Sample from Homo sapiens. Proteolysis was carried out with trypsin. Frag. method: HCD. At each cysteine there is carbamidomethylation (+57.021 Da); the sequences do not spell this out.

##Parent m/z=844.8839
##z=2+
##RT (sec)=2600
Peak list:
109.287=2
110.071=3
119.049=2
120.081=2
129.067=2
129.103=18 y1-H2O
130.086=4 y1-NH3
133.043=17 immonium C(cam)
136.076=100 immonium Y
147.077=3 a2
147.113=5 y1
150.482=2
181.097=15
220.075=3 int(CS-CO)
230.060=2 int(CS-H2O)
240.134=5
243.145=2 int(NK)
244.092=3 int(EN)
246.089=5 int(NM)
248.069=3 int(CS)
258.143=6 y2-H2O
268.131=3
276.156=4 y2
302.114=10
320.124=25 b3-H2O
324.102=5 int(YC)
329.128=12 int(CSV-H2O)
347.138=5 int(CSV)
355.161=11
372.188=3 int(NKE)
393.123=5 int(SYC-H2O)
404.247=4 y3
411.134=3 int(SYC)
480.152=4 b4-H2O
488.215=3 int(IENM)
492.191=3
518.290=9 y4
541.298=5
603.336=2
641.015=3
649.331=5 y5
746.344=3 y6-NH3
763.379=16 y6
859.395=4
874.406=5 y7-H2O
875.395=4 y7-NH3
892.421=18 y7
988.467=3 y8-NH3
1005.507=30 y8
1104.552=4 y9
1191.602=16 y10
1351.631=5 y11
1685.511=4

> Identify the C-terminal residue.
It is lysine (K).

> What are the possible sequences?
SSYCSVIENMNKEK
Confidence in the match: 99%

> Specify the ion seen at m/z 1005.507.
That's y8 at m/z 1005.507, in other words the last 8 residues (IENMNKEK), charge 1+.

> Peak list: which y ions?
y1, y2, y3, y4, y5, y6, y7, y8, y9, y10 and y11.

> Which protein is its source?
Ankycorbin (RAI14, Q9P0K7), residues 581 to 594.